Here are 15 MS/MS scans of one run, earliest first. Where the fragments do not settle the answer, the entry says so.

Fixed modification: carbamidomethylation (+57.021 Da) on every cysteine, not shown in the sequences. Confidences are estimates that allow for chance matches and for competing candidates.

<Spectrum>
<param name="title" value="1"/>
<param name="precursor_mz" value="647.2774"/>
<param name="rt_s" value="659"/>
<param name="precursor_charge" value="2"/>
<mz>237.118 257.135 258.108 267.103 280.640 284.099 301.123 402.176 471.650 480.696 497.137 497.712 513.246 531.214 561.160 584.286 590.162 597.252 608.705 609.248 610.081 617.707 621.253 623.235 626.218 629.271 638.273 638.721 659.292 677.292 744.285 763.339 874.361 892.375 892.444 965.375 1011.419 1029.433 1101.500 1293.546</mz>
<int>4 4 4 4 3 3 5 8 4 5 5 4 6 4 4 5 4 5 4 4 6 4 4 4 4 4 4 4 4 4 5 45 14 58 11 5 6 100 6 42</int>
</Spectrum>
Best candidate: TYHESEEGWR - 0.90
Fragment ions: 1029.433: y8+, 892.375: y7+, 763.339: y6+, 1293.546: precursor+, 874.361: y7-H2O+, 402.176: b3+, 1011.419: y8-H2O+, 638.273: precursor-H2O++, 531.214: b4+

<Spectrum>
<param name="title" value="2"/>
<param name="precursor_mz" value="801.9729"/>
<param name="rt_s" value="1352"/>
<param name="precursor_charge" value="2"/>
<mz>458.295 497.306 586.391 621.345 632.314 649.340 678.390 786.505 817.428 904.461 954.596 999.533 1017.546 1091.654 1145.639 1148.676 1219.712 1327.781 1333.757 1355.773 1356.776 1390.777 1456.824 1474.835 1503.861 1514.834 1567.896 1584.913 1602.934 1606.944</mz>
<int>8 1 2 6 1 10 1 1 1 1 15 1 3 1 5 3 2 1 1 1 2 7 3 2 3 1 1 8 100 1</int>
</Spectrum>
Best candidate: VLGNAGHPASIKPITK - 0.99
Fragment ions: 1602.934: precursor+, 954.596: y9+, 649.340: b7+, 458.295: y4+, 1390.777: y14+, 621.345: a7+, 1145.639: b12+, 1503.861: y15+, 1148.676: y11+, 1456.824: b15+, 1017.546: b11+, 586.391: y5+, 1219.712: y12+, 1091.654: y10+, 1327.781: a14+, 1333.757: y13+, 817.428: b9+, 999.533: b11-H2O+, 678.390: b14++, 497.306: internal-PASIK, 786.505: y7+, 904.461: b10+, 632.314: b7-NH3+, 1355.773: b14+

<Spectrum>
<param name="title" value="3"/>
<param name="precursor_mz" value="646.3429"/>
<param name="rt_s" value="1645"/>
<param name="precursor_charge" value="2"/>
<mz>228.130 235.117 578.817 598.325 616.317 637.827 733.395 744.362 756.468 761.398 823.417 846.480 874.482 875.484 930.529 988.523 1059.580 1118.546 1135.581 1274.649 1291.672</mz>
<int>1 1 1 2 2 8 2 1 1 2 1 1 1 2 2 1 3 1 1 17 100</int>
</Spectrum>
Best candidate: RAIEQYLNER - 0.90
Fragment ions: 637.827: precursor-NH3++, 761.398: b6+, 598.325: b5+, 744.362: b6-NH3+, 1118.546: y9-NH3+, 874.482: b7+, 988.523: b8+, 1135.581: y9+

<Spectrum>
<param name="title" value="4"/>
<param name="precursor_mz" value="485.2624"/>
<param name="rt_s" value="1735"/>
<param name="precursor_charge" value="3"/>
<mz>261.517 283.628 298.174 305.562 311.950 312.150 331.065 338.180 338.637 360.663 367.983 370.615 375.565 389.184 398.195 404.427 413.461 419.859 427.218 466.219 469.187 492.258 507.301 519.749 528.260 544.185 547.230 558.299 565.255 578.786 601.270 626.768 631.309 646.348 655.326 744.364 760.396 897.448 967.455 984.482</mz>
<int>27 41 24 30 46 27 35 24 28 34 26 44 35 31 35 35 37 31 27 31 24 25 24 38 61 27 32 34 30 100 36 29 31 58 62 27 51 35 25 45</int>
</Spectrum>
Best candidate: IALTASHNAELTGR - 0.90
Fragment ions: 578.786: y11++, 528.260: y10++, 646.348: y6+, 760.396: y7+, 984.482: y9+, 519.749: y10-NH3++, 897.448: y8+, 967.455: y9-NH3+

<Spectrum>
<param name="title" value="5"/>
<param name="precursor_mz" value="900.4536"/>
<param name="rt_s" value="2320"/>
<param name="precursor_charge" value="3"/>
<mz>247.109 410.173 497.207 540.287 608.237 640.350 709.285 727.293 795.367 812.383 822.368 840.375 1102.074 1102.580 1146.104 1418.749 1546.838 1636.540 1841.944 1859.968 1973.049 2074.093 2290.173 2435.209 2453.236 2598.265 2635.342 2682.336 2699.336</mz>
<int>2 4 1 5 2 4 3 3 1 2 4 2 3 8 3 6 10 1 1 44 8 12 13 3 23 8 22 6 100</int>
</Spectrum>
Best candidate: VM(+15.99)YSETIPTDKPIEARPDSHIQR - 0.90
Fragment ions: 2699.336: precursor+, 1859.968: y16+, 2453.236: y21+, 2290.173: y20+, 2074.093: y18+, 1546.838: y13+, 1973.049: y17+, 1418.749: y12+, 540.287: y9++, 640.350: y5+, 410.173: b3+, 822.368: b7-H2O+, 727.293: b6+, 1102.074: y19++, 2435.209: y21-H2O+, 709.285: b6-H2O+, 840.375: b7+, 247.109: b2+, 608.237: b5-H2O+, 812.383: a7+, 1841.944: y16-H2O+, 497.207: b4+

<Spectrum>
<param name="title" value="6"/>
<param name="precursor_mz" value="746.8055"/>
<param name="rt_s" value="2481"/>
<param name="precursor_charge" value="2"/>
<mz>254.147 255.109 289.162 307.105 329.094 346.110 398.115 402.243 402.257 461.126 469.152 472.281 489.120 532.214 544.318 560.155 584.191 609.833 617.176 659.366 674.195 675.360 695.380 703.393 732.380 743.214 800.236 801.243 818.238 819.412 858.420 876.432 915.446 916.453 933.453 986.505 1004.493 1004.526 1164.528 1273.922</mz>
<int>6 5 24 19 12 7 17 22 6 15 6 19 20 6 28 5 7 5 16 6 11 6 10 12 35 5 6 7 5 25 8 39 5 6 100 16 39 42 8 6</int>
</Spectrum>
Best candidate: (-17.03)-QGCCAGGSGMAALGGR - 0.99
Fragment ions: 933.453: y11+, 1004.493: y12+, 876.432: y10+, 732.380: y8+, 544.318: y6+, 819.412: y9+, 289.162: y3+, 402.243: y4+, 489.120: b4+, 617.176: b6+, 461.126: a4+, 329.094: b3+, 674.195: b7+, 858.420: y10-H2O+, 1164.528: y13+, 800.236: b9-H2O+, 675.360: y7+, 560.155: b5+, 743.214: b8-H2O+, 915.446: y11-H2O+

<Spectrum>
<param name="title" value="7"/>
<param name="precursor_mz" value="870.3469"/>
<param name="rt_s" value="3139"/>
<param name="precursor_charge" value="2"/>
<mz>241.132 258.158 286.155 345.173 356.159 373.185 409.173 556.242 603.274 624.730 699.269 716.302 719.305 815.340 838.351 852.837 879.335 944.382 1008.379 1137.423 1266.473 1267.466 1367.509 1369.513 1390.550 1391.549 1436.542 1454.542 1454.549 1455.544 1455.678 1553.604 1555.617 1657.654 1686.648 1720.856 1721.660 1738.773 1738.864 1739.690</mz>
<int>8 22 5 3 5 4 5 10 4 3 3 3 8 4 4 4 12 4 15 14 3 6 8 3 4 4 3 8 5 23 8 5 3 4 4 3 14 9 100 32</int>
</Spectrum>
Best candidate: WVSTEEECYFM(+15.99)DK - 0.99
Fragment ions: 1739.690: precursor+, 258.158: a2+, 1008.379: y7+, 1137.423: y8+, 879.335: y6+, 556.242: y4+, 719.305: y5+, 1454.542: y11+, 1367.509: y10+, 286.155: b2+, 409.173: y3+, 1553.604: y12+, 815.340: y6-CH4SO+, 838.351: precursor-CH4SO++, 944.382: y7-CH4SO+, 603.274: b5+, 373.185: b3+, 1391.549: y11-CH4SO+ M+1, 1390.550: y11-CH4SO+, 624.730: y9-H2O++, 1436.542: y11-H2O+, 1266.473: y9+

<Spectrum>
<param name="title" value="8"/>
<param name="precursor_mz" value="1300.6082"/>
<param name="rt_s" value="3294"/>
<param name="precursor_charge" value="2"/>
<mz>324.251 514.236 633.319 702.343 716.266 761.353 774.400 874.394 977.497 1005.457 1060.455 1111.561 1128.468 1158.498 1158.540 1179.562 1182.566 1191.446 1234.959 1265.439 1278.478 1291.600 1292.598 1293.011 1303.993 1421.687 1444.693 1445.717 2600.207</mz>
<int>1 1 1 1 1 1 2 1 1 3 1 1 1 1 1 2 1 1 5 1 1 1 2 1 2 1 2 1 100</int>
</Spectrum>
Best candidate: YLSEVSLGQSDPPAPGENPQEETR - 0.60; or anything else - 0.40
Fragment ions: 2600.207: precursor+, 1179.562: b11+, 774.400: b7-H2O+, 1444.693: b14+, 702.343: y13-H2O++, 977.497: b9+, 1291.600: precursor-H2O++, 1421.687: y13+

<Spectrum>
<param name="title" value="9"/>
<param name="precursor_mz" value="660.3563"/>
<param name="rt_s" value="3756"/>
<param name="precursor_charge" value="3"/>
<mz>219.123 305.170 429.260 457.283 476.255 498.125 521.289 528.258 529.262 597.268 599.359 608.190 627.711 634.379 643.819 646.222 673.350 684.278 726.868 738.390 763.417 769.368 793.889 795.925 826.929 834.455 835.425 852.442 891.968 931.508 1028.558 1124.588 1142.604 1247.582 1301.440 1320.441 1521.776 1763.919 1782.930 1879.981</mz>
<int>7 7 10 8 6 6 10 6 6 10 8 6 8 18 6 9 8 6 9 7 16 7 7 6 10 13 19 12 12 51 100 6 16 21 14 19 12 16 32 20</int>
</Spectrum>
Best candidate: VPLFAAHTNPPAELSSSLK - 0.99
Fragment ions: 1028.558: y10+, 931.508: y9+, 1782.930: y17+, 1879.981: y18+, 835.425: y16++, 634.379: y6+, 763.417: y7+, 1142.604: y11+, 834.455: y8+, 891.968: y17++, 826.929: y16-NH3++, 521.289: y5+, 599.359: b6+, 457.283: b4+, 673.350: b13++, 476.255: b9++, 1124.588: y11-H2O+

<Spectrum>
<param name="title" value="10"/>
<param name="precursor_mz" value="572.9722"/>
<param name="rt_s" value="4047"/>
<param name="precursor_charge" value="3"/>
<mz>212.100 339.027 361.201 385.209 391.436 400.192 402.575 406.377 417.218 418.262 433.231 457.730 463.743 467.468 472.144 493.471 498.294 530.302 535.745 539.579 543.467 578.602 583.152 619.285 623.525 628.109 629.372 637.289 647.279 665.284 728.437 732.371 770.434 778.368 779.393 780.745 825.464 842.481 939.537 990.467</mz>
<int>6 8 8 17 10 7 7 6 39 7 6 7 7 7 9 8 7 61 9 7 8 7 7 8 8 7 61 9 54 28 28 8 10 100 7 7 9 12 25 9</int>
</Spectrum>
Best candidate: DHPDSLIPNVVLGQGR - 0.90
Fragment ions: 778.368: b7+, 530.302: y5+, 629.372: y6+, 647.279: b6-H2O+, 417.218: y4+, 665.284: b6+, 728.437: y7+, 939.537: y9+, 842.481: y8+, 637.289: a6+, 400.192: y4-NH3+

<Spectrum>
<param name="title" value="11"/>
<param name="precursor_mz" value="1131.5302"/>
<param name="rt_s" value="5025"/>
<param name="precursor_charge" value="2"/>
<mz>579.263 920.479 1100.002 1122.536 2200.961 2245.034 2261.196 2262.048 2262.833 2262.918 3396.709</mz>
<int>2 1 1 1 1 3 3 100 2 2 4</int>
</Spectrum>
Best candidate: HEASDSIDTLAMAGMALQCLK - 0.60; or anything else - 0.40
Fragment ions: 2262.048: precursor+, 1122.536: y10+, 920.479: y8+

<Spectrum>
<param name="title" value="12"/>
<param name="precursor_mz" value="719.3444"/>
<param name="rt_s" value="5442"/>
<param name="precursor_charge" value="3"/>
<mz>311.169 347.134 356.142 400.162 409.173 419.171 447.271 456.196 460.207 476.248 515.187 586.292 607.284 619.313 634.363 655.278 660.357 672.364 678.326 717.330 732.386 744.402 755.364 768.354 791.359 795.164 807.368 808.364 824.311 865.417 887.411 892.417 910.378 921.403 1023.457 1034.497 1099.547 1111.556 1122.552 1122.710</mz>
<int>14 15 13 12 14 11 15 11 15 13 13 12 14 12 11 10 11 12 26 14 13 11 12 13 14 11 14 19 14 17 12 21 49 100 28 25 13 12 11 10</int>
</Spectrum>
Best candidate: MMQQLYDLVLNEAMNTNK - 0.90
Fragment ions: 921.403: y8+, 910.378: b7+, 1023.457: b8+, 678.326: y6+, 1034.497: y9+, 807.368: y7+, 607.284: y5+, 476.248: y4+, 1122.552: b9+

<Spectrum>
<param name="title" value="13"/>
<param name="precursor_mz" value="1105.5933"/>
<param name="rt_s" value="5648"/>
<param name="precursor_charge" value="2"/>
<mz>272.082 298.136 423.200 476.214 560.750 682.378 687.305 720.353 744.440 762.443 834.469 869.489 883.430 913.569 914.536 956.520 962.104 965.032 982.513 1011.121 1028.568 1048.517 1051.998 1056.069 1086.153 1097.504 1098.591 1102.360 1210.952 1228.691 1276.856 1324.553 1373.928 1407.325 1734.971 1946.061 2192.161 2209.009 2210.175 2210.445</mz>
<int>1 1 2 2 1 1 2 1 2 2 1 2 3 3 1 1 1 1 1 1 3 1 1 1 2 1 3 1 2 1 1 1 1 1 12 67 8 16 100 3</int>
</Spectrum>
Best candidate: TYPNPNPVVTVDAVLNVELR - 0.90
Fragment ions: 2210.175: precursor+, 1946.061: y18+, 1734.971: y16+, 1028.568: y9+, 883.430: b8+, 423.200: internal-PNPN, 476.214: b4+, 687.305: b6+, 762.443: y14++, 965.032: y18-NH3++, 1228.691: y11+

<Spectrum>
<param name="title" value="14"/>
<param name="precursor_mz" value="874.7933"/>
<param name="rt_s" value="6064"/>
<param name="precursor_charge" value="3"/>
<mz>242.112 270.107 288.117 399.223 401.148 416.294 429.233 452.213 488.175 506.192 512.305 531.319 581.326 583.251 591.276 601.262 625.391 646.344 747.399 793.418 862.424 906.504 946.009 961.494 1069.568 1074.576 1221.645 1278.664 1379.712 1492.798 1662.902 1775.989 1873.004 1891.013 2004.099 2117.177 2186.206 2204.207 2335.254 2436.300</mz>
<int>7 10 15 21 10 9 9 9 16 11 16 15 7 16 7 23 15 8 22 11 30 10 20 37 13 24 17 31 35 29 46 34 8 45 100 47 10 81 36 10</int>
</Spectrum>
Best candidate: DATMSILDIGLLTGFIVDTDDLKR - 0.99
Fragment ions: 2004.099: y18+, 2204.207: y20+, 2117.177: y19+, 1662.902: y15+, 1891.013: y17+, 961.494: y8+, 2335.254: y21+, 1379.712: y12+, 1775.989: y16+, 1278.664: y11+, 862.424: y7+, 1492.798: y13+, 1074.576: y9+, 601.262: b6-H2O+, 747.399: y6+, 399.223: internal-LDIG, 946.009: y17++, 1221.645: y10+, 488.175: b5-H2O+, 288.117: b3+, 531.319: y4+, 506.192: b5+, 2186.206: y20-H2O+, 401.148: b4-H2O+, 270.107: b3-H2O+, 2436.300: y22+, 416.294: y3+, 429.233: internal-SILD, 1873.004: y17-H2O+, 646.344: y5+

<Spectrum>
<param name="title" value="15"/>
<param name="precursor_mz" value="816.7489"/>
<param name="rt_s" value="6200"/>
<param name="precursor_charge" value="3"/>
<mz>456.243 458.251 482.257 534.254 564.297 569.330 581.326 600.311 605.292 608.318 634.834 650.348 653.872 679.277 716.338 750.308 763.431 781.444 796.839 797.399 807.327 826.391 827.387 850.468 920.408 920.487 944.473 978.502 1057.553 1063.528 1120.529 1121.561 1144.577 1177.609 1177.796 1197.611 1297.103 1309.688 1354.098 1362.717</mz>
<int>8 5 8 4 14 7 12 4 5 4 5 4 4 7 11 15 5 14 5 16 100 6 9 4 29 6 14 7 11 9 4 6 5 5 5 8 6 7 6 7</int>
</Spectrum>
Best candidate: VTPEIAAVSEFLASLLGADCAGEK - 0.90
Fragment ions: 807.327: y8+, 920.408: y9+, 750.308: y7+, 781.444: b8+, 581.326: internal-PEIAAV, 482.257: internal-PEIAA, 679.277: y6+, 763.431: b8-H2O+, 1144.577: b11+, 1120.529: y11+, 850.468: b9-H2O+

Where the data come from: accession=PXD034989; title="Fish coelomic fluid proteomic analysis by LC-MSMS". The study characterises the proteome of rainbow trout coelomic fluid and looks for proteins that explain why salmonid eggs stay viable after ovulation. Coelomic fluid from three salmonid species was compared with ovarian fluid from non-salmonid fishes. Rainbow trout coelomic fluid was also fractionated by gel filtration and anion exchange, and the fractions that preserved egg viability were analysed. Digestion protease: trypsin. Mass spectrometer: timsTOF Pro.